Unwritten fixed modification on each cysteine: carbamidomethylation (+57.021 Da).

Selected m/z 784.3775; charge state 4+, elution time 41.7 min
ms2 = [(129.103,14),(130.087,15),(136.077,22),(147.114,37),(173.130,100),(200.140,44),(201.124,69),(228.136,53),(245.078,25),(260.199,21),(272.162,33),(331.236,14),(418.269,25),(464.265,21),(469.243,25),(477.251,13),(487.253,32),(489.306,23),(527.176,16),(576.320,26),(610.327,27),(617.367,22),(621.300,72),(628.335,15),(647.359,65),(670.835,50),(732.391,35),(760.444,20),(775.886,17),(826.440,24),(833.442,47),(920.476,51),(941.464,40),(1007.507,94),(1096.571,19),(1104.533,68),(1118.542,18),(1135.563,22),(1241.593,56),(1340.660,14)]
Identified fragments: 147.114 = y1 +K, 260.199 = y2 +I, 331.236 = y3 +A, 418.269 = y4 +S, 489.306 = y5 +A, 617.367 = y6 +Q, 732.391 = y7 +D, 833.442 = y8 +T, 920.476 = y9 +S, 1007.507 = y10 +S, 1135.563 = y11 +Q, 201.124 = b2 +TV, 272.162 = b3 +A, 487.253 = b5 +SQ, 129.103 = y1-H2O, 130.087 = y1-NH3, 1118.542 = y11-NH3, 469.243 = b5-H2O, 1096.571 = b11-H2O, 173.130 = a2, 245.078 = int DE, 628.335 = int PISTQT
Call: TVASQPISTQTLVEGENDEQSSTDQASAIK
Probability: 90%
Not ruled out: -
Chemical formula: C128H212N36O55
Theoretical neutral mass: 3133.4899 Da
Measured neutral mass: 3133.481 Da
Order not shown by the fragments: T1-V2, S4-Q5, P6-E19

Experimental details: The proteins underwent trypsin digestion. Spectra were recorded on Orbitrap Exploris 480 using HCD fragmentation.